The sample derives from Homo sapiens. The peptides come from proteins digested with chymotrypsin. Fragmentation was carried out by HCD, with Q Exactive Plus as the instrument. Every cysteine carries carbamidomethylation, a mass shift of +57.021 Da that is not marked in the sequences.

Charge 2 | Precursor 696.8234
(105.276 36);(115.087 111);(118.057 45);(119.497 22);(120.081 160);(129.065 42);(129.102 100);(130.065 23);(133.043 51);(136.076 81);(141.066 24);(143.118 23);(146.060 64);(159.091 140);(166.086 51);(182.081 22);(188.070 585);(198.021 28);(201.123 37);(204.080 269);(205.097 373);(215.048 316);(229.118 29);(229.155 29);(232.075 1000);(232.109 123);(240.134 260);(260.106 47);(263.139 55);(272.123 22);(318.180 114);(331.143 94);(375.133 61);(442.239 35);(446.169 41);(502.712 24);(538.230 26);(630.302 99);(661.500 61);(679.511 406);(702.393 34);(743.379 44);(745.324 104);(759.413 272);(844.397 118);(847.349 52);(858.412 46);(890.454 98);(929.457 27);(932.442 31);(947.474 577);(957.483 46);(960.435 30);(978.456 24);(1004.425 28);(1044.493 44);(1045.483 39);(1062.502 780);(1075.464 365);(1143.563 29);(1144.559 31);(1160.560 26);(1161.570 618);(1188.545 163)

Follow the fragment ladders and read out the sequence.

The 2+ precursor ion, m/z 696.8234, has neutral mass 1391.632 Da.

Take water plus a proton (19.018) as the start and read the y series from the C-terminus:
y1 205.097: +186.079 = W
y2 318.180: +113.083 = L/I
y? 702.393: +384.213 = an open gap
y? 759.413: +57.020 = G
y? 890.454: +131.041 = M
y? 947.474: +57.020 = G
y? 1062.502: +115.028 = D
y? 1161.570: +99.068 = V
Remaining mass between the last y ion and MH+: 231.07 = a mass that would fit A + C(+57.02)

b series (read from the N-terminus; start 1.007, a proton):
b2 232.075: +231.068 = a mass that would fit A + C(+57.02)
b3 331.143: +99.068 = V
b4 446.169: +115.026 = D
b? 847.349: +401.180 = an open gap
b? 960.435: +113.086 = L/I
b? 1075.464: +115.029 = D
b? 1188.545: +113.081 = L/I
Mass difference, last b ion to MH+ minus H2O: 186.08 = W

Between the cleavages of b 847.349 and y 702.393, by the precursor mass: 156.10 = R

Partial sequence: <231.068>VDGMGRLDLW. Read L as L or I.

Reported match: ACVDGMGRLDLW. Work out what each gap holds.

AC[Carbamidomethyl] weighs 231.068, for the gap of 231.068.
Calculated mass 1391.633 Da; observed 1391.632 Da.

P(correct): 99%
Assigned peaks: {"y1": 205.097, "y2": 318.180, "y5": 702.393, "y6": 759.413, "y7": 890.454, "y8": 947.474, "y9": 1062.502, "y10": 1161.570, "b2": 232.075, "b3": 331.143, "b4": 446.169, "b8": 847.349, "b9": 960.435, "b10": 1075.464, "b10++": 538.230, "b11": 1188.545, "y8-H2O": 929.457, "y9-H2O": 1044.493, "y9-NH3": 1045.483, "y10-H2O": 1143.563, "a2": 204.080, "a9": 932.442, "a11": 1160.560, "int(LD-CO)": 201.123, "int(LD)": 229.118, "int(CV-CO)": 232.109, "int(CV)": 260.106, "int(VDG)": 272.123, "int(CVD)": 375.133, "int(GRLD)": 442.239, "imm. C(cam)": 133.043, "imm. W": 159.091, "y10-H2O 13C": 1144.559}